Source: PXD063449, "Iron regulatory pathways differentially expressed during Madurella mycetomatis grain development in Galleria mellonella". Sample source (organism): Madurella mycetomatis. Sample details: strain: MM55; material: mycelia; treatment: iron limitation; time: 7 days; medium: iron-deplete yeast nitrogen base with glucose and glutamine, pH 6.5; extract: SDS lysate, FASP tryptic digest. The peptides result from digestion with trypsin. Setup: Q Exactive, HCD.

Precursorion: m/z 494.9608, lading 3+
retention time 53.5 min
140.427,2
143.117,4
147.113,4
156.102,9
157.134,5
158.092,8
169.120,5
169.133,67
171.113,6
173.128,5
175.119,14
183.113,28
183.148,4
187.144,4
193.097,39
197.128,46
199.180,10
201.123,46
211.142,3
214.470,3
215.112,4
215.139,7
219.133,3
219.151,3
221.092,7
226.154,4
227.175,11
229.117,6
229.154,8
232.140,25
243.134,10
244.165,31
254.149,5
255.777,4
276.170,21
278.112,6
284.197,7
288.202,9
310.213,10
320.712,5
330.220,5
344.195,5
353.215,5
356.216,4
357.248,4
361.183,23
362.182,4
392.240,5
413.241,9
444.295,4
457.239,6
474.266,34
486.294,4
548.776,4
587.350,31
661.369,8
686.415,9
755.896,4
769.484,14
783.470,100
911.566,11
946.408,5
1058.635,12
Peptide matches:
  EVPVFKPVLLEGR: 99%
Theoretical neutral mass: 1481.8606 Da; Intensity explained: 67%; Cleavages seen: 10 of 12; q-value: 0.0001; Protein match: Autophagy protein (MMYC01_202619, A0A175VZQ7); Residues: 234-246; Measured neutral mass: 1481.861 Da
Fragment ions: y1 (175.12), y2 (232.14), y3 (361.18), y4 (474.27), y5 (587.35), y6 (686.42), y7 (783.47), y7++ (392.24), y8 (911.57), y9 (1058.64), b2 (229.12), y1-NH3 (158.09), y2-NH3 (215.11), y4-NH3 (457.24), a2 (201.12), internal VP-CO (169.13), internal VP (197.13), internal LL-CO (199.18), internal LE-CO (215.14), internal KP (226.15), internal LL (227.18), internal LE (243.13), internal FK (276.17), internal PVL (310.21), internal PVF (344.20), internal LLE (356.22), internal LLEG (413.24)